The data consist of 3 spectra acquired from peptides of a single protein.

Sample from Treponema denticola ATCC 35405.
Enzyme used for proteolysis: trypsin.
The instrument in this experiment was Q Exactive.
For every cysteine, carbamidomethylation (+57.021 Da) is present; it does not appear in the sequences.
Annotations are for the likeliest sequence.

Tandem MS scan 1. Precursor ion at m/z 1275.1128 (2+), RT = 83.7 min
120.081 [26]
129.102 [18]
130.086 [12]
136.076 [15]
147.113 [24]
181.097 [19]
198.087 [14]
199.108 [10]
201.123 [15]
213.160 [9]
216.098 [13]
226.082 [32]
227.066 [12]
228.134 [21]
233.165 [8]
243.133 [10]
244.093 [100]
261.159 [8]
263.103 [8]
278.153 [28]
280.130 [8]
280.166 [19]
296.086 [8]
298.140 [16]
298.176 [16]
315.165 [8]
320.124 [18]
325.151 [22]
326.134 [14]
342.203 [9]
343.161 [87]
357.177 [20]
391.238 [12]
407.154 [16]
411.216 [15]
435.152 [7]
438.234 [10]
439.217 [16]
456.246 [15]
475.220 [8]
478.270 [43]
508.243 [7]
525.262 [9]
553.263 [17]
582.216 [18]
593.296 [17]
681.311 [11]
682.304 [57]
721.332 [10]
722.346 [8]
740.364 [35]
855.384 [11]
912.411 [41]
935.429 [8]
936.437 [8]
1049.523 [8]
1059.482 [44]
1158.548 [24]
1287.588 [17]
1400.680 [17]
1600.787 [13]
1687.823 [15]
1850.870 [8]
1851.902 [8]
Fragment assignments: 147.113 = y1; 278.153 = y2; 391.238 = y3; 478.270 = y4; 593.296 = y5; 740.364 = y6; 855.384 = y7; 912.411 = y8; 1059.482 = y9; 1158.548 = y10; 1287.588 = y11; 1400.680 = y12; 1600.787 = y14; 1687.823 = y15; 1850.870 = y16; 244.093 = b2; 343.161 = b3; 456.246 = b4; 129.102 = y1-18; 130.086 = y1-17; 226.082 = b2-18; 227.066 = b2-17; 325.151 = b3-18; 326.134 = b3-17; 438.234 = b4-18; 439.217 = b4-17; 553.263 = b5-17; 682.304 = b6-17; 216.098 = a2; 315.165 = a3; 201.123 = int. SL; 213.160 = int. VL; 228.134 = int. LN; 243.133 = int. LE; 263.103 = int. DF; 320.124 = int. FGD; 342.203 = int. LEV; 357.177 = int. LNE; 407.154 = int. NEY; 435.152 = int. GDFD; 120.081 = imm(F); 136.076 = imm(Y)
Proposed peptide: QDVLNEYSSLLEVFGDFDSLMK, confident

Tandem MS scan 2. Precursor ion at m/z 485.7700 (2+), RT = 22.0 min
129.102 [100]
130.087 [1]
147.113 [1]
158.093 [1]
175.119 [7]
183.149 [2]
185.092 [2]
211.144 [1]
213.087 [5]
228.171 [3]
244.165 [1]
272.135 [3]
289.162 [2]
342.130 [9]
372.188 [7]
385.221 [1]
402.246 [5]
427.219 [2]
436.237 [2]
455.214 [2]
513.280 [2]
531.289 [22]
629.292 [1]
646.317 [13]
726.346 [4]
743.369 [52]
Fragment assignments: 175.119 = y1; 289.162 = y2; 402.246 = y3; 531.289 = y4; 646.317 = y5; 743.369 = y6; 372.188 = y6(2+); 436.237 = y7(2+); 228.171 = b2; 158.093 = y1-17; 272.135 = y2-17; 385.221 = y3-17; 513.280 = y4-18; 629.292 = y5-17; 726.346 = y6-17; 211.144 = b2-17; 185.092 = int. PD-28; 213.087 = int. PD; 342.130 = int. PDE; 455.214 = int. PDEI
Proposed peptide: VKPDEINR, confident

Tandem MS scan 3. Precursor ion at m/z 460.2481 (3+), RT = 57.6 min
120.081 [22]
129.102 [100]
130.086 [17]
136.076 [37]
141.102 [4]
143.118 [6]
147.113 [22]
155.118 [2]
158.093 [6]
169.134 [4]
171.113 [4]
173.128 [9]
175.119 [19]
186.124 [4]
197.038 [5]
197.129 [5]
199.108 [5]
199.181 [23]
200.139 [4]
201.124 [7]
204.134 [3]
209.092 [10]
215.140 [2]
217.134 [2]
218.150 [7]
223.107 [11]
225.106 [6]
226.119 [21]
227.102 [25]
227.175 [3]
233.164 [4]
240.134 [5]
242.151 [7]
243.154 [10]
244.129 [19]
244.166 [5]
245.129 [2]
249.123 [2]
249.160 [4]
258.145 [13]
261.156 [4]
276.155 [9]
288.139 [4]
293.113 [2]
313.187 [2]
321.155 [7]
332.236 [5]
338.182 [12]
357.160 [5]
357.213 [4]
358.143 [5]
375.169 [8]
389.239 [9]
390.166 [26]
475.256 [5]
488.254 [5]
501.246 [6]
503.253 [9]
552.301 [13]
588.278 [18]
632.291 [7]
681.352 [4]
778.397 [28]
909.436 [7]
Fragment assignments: 147.113 = y1; 276.155 = y2; 389.239 = y3; 552.301 = y4; 778.397 = y6; 909.436 = y7; 227.175 = b2; 129.102 = y1-18; 130.086 = y1-17; 258.145 = y2-18; 199.181 = a2; 357.213 = int. LDK; 358.143 = int. MPE; 375.169 = int. DKM; 390.166 = int. PEY; 488.254 = int. LDKM; 503.253 = int. PEYL; 632.291 = int. PEYLE; 136.076 = imm(Y)
Proposed peptide: LLDKMPEYLEK, confident

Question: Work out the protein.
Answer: Chemotaxis protein CheA (cheA, F7IW68).

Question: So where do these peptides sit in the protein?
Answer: LLDKMPEYLEK (394-404), QDVLNEYSSLLEVFGDFDSLMK (416-437), VKPDEINR (678-685).

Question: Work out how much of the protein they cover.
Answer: Covered residues: 41/801 (5%).